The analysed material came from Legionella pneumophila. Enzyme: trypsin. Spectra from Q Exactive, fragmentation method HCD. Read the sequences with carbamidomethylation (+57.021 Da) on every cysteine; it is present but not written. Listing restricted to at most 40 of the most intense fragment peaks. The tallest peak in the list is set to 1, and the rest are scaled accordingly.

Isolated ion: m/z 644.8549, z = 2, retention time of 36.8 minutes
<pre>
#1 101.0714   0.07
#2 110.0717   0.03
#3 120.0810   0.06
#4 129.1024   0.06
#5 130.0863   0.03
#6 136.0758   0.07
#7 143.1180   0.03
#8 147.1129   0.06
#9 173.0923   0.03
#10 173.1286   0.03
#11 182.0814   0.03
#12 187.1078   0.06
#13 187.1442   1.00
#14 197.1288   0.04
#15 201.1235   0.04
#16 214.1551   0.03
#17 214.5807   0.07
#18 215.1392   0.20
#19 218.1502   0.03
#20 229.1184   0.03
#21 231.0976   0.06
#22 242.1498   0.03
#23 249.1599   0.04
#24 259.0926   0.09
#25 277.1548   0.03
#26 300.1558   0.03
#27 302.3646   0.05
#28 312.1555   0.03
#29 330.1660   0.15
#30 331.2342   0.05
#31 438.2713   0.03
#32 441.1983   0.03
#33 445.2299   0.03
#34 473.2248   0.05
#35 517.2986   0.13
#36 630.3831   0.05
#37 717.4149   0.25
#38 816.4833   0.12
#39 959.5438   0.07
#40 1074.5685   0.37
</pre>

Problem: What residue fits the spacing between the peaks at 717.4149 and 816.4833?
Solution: That is a gap of 99.0684, so it matches valine (V) (residue mass 99.0684).

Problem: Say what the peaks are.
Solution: y1 at 147.1129 | y2 at 218.1502 | y3 at 331.2342 | y5 at 517.2986 | y6 at 630.3831 | y7 at 717.4149 | y8 at 816.4833 | y9 at 959.5438 | y10 at 1074.5685 | b2 at 215.1392 | b3 at 330.1660 | b4 at 473.2248 | y1-H2O at 129.1024 | y1-NH3 at 130.0863 | y2-NH3 at 201.1235 | b2-H2O at 197.1288 | b3-H2O at 312.1555 | a2 at 187.1442 | a4 at 445.2299 | int(VS) at 187.1078 | int(ID) at 229.1184 | int(DE(me)-CO) at 231.0976 | int(DE(me)) at 259.0926 | int(LGE) at 300.1558

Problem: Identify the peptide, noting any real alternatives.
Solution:
- TIDE(me)VSLGELAK [fairly confident]

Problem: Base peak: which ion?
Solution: The ion a2 accounts for m/z 187.1442: the first 2 residues (TI), charge 1+, minus CO.